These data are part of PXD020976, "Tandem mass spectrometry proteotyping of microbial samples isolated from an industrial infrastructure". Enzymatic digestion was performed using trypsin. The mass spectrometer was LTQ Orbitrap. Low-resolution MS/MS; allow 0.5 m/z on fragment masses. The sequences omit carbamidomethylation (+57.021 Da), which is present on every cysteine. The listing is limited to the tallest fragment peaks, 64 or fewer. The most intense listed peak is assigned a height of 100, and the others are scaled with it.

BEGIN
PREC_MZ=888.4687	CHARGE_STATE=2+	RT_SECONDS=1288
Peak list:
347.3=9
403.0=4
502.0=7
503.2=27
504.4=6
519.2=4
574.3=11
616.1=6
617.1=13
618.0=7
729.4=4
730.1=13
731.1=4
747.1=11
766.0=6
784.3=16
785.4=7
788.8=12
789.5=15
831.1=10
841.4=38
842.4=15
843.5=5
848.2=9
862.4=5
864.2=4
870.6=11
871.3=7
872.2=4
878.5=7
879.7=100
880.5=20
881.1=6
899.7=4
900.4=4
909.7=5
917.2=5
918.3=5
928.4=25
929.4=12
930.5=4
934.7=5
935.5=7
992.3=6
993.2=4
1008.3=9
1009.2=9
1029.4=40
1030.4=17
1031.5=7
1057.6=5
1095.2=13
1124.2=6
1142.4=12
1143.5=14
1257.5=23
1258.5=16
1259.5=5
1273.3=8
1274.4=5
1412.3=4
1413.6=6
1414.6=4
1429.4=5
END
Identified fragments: 347.3 is y3, 403.0 is b4-NH3, 502.0 is b5-NH3, 503.2 is y5, 504.4 is y5 M+1, 519.2 is b5, 574.3 is y6, 616.1 is b6-H2O, 617.1 is b6-NH3, 729.4 is b7-H2O, 730.1 is b7-NH3, 731.1 is b7-NH3 M+1, 747.1 is b7, 784.3 is y8, 785.4 is y8 M+1, 788.8 is y16(2+), 831.1 is b8-NH3, 841.4 is y9, 842.4 is y9 M+1, 848.2 is b8, 879.7 is prec-H2O(2+), 917.2 is b9-H2O, 928.4 is y10, 929.4 is y10 M+1, 935.5 is b9, 992.3 is b10, 993.2 is b10 M+1, 1029.4 is y11, 1030.4 is y11 M+1, 1142.4 is y12, 1257.5 is y13, 1258.5 is y13 M+1, 1273.3 is b13, 1274.4 is b13 M+1, 1413.6 is y15, 1414.6 is y15 M+1
Candidate peptides:
1. QAYGVDITSGPLAGVTAR (confidence 99%)
Modified residues: none
Molecular formula: C77H126N22O26
Monoisotopic mass: 1774.9214 Da
Precursor error: +0.8 ppm
Backbone bonds with an ion: 11 of 17
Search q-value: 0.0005
Protein match: Thiol peroxidase (tpx, A0A7X2HRT5)
Position in protein: 115-132
Order not shown by the fragments: Q1-A2, G4-V5, P11-L12, G14-V15, T16-R18